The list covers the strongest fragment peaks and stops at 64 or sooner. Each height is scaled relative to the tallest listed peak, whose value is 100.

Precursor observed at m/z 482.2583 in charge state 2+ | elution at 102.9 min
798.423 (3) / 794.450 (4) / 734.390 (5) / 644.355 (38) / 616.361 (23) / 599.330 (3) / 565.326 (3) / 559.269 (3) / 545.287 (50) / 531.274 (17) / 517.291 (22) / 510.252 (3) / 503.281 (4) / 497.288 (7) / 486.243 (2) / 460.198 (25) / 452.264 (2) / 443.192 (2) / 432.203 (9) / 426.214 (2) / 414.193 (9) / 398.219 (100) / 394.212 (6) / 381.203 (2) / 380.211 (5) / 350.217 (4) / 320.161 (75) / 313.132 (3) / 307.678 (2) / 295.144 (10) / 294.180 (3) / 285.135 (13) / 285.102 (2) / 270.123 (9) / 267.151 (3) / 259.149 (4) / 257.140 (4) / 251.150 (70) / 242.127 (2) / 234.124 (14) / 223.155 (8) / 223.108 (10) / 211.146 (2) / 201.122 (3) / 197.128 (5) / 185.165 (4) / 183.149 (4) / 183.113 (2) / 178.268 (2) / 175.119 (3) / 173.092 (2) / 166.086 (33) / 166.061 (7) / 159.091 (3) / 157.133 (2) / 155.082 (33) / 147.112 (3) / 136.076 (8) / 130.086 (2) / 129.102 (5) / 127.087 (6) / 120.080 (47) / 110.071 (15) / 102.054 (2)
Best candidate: LHFFVPGF (confidence 0.99)
Modified residues: none
Elemental formula: C51H66N10O9
Bond coverage: 6 of 7
Specificity: one end was not made by the enzyme
Stretches of unproven order: L1-H2
Assigned peaks: b3 398.219, y3 320.161, b2 251.150, b4 545.287, imm. F 120.080, b5 644.355, internal-PG 155.082, y1 166.086, a5 616.361, a4 517.291, internal-HFFV 531.274, imm. H 110.071, internal-HF 285.135, y2 223.108, internal-FF 295.144, internal-HFF 432.203, a2 223.155, internal-PG-CO 127.087, internal-FFV 394.212, b3-H2O 380.211, internal-VP 197.128, internal-HF-CO 257.140, b7 798.423, internal-FF-CO 267.151

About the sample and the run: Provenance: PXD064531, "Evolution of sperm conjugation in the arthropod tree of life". Sample conditions: organism: Cuerna striata; material: spermatostyles (pooled from several males); extract: SDS-PAGE gel slice, in-gel tryptic digest; fraction: gel slice 2. The protease used was trypsin. MS used: Orbitrap Fusion Lumos.